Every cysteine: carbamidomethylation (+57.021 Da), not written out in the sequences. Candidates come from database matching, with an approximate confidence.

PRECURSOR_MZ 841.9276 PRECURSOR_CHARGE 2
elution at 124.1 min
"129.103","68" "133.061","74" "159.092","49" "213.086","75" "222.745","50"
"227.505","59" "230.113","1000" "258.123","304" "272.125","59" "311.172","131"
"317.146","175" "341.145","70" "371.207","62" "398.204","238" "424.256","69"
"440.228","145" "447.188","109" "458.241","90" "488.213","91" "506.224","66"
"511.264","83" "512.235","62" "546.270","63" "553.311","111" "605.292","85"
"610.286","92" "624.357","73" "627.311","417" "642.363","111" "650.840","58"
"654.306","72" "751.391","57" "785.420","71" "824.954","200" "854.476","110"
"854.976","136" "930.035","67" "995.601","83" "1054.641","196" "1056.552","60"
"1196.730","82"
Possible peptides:
* AWISLAVEGEPVNSPN (confidence 0.90)
Error: +5.6 ppm
Cleavages seen: 8 of 15
Protein's organism: Saccharomyces cerevisiae
Precursor neutral mass: 1681.841 Da
Cleavage: one end was not made by the enzyme
Order not shown by the fragments: A1-W2, L5-A6, V7-E10, P11-N13
Fragment matches: 133.061 y1 +N; 230.113 y2 +P; 317.146 y3 +S; 627.311 y6 +PVN; 258.123 b2 +AW; 371.207 b3 +I; 458.241 b4 +S; 642.363 b6 +LA; 213.086 y2-NH3; 610.286 y6-NH3; 440.228 b4-H2O; 553.311 b5-H2O; 624.357 b6-H2O; 311.172 internal PVN; 398.204 internal PVNS; 159.092 imm(W)

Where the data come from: Species of origin: Saccharomyces cerevisiae. The study asks how assembly of respiratory complex IV and ATP synthase (complex V) is coordinated in yeast mitochondria, identifying the protein Mra1 as a brake on complex IV assembly. Mitochondria from wild-type and knockout yeast were analysed by complexome profiling (blue-native gel slices) and by differential label-free proteomics of triplicate mitochondrial preparations. Conditions of this sample: material: mitochondria. Digestion of the proteins employed trypsin. The peptides were measured on Orbitrap Exploris 480.